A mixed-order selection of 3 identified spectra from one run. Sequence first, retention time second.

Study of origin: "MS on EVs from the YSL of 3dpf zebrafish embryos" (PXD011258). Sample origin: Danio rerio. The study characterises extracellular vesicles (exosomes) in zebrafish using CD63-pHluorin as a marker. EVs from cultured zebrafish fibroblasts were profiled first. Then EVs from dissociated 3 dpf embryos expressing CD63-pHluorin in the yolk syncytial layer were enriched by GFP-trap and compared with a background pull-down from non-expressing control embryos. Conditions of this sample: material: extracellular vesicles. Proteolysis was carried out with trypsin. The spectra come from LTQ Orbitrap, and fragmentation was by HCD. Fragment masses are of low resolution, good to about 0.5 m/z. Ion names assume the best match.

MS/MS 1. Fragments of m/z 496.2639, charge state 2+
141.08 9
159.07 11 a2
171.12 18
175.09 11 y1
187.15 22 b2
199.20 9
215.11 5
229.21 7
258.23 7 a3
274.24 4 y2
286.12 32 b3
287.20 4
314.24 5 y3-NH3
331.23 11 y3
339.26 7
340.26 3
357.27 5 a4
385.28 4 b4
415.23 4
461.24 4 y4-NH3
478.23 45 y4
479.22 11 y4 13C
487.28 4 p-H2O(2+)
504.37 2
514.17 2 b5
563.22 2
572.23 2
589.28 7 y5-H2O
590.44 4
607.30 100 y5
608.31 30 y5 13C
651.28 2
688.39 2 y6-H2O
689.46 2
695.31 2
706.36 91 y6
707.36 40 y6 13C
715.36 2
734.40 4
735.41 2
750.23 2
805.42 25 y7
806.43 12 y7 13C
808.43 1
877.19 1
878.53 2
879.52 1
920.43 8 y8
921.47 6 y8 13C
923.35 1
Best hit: ADVVEFGVR, 0.99
RT: 60.1 min

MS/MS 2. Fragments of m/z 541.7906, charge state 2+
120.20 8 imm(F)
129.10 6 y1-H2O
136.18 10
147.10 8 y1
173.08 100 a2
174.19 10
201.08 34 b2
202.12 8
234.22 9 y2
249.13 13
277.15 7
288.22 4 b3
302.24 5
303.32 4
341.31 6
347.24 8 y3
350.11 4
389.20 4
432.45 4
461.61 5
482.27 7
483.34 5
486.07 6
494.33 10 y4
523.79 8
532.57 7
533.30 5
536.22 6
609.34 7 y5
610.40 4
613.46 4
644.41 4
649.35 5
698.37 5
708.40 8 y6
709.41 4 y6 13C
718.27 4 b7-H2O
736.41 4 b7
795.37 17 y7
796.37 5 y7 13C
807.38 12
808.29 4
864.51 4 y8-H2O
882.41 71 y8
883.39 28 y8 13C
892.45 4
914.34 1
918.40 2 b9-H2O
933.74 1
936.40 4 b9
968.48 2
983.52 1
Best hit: SLSSVDFISK, 0.99
RT: 67.4 min

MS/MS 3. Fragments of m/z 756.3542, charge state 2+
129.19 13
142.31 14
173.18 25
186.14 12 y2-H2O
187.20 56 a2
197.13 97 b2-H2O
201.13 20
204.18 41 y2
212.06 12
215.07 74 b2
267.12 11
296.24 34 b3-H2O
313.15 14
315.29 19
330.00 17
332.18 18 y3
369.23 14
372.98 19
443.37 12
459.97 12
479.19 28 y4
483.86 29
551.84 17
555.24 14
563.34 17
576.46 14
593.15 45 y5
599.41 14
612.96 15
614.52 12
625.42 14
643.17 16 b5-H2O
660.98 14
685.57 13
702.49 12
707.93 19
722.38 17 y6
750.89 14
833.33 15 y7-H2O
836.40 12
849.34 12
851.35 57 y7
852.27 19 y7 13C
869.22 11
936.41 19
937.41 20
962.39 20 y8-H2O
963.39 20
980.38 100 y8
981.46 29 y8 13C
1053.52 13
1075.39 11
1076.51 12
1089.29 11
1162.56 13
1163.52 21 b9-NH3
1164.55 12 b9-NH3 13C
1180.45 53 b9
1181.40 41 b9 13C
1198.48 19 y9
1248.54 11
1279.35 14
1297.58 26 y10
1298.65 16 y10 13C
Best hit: ITVW(diox)EEENFQGK, 0.90
RT: 69.3 min